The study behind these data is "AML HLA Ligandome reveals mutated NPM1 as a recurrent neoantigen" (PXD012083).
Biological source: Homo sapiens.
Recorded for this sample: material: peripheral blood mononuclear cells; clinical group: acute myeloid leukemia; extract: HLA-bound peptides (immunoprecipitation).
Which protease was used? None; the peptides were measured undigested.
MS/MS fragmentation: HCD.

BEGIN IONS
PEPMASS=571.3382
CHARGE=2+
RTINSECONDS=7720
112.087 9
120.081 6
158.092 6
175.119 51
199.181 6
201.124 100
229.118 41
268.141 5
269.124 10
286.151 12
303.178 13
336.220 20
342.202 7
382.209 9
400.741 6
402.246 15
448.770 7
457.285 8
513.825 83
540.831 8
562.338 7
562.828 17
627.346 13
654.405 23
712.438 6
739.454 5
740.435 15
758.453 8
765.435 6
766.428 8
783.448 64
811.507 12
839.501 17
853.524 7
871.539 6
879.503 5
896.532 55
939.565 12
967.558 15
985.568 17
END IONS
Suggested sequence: DLLERLVQR - confident
Chemical formula: C49H88N16O15
Precursor mass error: +0.3 ppm
Explained intensity: 86%
Bond coverage: 8 of 8
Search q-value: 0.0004
From protein: Protein Atg16l2 (ATG16L2, Q8NAA4)
Protein positions: 190-198
Species: Homo sapiens
Measured neutral mass: 1140.662 Da
Labelled peaks: Imm-R-NH3 = 112.087, y1-NH3+ = 158.092, y1+ = 175.119, a2+ = 201.124, b2+ = 229.118, y2-NH3+ = 286.151, y2+ = 303.178, y5++ = 336.220, b3+ = 342.202, y6++ = 400.741, y3+ = 402.246, y7-NH3++ = 448.770, y7++ = 457.285, y8++ = 513.825, precursor-H2O++ = 562.338, precursor-NH3++ = 562.828, b5+ = 627.346, y5-NH3+ = 654.405, a6+ = 712.438, b6+ = 740.435, y6-NH3+ = 783.448, a7+ = 811.507, b7+ = 839.501, y7-NH3+ = 896.532, a8+ = 939.565, b8+ = 967.558